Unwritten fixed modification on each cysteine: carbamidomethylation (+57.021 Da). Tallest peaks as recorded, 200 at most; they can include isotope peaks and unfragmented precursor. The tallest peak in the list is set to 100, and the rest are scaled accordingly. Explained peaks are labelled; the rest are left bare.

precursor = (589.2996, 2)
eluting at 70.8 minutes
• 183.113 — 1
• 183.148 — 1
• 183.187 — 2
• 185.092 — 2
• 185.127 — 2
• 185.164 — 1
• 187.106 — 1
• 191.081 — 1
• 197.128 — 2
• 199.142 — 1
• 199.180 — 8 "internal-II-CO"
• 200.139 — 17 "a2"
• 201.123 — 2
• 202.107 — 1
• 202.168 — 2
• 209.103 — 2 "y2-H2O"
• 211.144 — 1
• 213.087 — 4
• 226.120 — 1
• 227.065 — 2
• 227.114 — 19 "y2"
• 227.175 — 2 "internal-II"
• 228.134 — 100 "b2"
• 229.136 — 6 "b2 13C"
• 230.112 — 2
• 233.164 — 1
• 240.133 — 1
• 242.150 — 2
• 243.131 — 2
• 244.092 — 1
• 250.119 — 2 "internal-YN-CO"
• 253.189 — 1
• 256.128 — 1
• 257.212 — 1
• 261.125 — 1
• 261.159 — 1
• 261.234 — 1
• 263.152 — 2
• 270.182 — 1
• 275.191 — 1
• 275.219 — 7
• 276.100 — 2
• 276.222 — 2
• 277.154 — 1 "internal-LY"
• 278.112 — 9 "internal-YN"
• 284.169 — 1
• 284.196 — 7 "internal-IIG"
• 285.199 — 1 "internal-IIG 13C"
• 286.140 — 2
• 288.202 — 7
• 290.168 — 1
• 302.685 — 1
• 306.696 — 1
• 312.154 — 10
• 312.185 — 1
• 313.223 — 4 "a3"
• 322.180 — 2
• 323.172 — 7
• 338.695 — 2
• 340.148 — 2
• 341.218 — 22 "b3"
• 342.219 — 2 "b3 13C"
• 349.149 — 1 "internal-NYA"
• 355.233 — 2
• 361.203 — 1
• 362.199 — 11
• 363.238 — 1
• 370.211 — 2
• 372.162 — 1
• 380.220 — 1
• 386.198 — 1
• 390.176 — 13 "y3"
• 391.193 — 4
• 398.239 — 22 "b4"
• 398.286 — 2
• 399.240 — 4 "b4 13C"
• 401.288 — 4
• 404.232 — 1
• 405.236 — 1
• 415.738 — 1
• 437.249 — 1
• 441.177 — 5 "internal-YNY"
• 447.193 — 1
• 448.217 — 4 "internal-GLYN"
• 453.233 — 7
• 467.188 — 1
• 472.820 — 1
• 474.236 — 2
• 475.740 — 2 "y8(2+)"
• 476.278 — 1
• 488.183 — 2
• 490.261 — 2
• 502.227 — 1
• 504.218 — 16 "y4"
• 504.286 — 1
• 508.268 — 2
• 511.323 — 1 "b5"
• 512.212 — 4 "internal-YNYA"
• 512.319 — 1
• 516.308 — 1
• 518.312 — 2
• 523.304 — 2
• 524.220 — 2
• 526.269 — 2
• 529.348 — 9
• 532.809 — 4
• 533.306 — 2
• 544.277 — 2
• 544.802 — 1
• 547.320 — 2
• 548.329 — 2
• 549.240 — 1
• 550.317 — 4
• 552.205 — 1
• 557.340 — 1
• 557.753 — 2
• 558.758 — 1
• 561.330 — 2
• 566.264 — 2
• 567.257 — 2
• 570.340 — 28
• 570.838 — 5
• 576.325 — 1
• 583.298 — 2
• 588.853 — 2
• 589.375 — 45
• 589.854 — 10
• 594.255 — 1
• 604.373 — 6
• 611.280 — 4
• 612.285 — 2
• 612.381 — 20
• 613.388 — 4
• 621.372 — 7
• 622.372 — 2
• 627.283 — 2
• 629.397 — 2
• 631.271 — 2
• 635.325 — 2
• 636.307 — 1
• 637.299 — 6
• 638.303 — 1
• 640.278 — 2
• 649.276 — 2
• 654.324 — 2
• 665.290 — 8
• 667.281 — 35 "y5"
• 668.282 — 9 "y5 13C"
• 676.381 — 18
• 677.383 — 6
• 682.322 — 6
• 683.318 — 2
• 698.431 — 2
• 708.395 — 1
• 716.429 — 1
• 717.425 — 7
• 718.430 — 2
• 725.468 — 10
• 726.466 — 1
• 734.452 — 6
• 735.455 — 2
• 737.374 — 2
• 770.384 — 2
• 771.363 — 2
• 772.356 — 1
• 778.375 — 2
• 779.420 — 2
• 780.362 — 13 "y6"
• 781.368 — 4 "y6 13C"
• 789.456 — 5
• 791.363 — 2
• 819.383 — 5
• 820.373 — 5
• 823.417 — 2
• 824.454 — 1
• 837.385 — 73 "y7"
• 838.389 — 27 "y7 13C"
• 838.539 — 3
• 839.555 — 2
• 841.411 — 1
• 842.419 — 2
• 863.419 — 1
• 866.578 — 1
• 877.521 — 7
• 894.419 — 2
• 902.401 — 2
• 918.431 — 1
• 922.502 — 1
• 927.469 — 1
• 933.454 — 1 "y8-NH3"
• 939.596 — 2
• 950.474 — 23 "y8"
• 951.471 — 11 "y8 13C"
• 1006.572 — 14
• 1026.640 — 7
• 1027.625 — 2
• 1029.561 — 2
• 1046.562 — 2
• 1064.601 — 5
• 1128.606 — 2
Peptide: [Carbamyl]-AIIGLYNYAH, probability 99%
Mods: carbamylation on the N-terminus; Molecular formula: C55H80N14O15; Calculated monoisotopic mass: 1176.5928 Da; Bond coverage: 7 of 9; Source protein: Nck-associated protein 1 (NCKAP1, Q9Y2A7); Taxon: Homo sapiens

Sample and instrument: Species of origin: Homo sapiens. The sample: strain: BT-474; material: cultured breast cancer cells; extract: full proteome, hydrophilic strong anion exchange fractionation; fraction: 20. These are HCD spectra.